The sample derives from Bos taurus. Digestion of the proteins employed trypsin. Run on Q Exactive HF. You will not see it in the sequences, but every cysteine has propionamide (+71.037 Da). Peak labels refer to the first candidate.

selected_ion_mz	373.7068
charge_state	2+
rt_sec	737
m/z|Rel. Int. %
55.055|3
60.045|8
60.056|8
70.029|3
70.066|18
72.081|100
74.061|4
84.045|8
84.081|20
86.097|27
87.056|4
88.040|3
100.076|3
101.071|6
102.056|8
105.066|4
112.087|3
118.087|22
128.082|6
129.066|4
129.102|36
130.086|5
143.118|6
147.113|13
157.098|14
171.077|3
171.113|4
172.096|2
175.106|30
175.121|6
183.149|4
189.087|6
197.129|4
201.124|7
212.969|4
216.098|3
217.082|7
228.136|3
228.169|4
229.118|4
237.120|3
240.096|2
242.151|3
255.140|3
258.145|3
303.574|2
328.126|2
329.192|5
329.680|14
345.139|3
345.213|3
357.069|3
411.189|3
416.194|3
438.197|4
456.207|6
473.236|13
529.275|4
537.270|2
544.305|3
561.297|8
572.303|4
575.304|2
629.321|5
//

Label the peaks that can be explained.
118.087 = y1, 175.106 = y2, 473.236 = b4, 237.120 = b4(2+), 572.303 = b5, 629.321 = b6, 100.076 = y1-H2O, 157.098 = y2-H2O, 456.207 = b4-NH3, 544.305 = a5, 345.139 = int(SEQ), 60.045 = immonium S, 72.081 = immonium V, 84.045 = immonium E-H2O, 84.081 = immonium K-NH3, 101.071 = immonium Q, 102.056 = immonium E

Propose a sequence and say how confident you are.
KSEQVGV (highly likely)

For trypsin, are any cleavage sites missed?
1, located after K1.

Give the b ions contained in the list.
b4, b5 and b6.

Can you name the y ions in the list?
y1 and y2.

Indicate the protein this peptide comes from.
medium-chain acyl-CoA ligase (ACSM2A, A7MBE6), residues 544 to 550.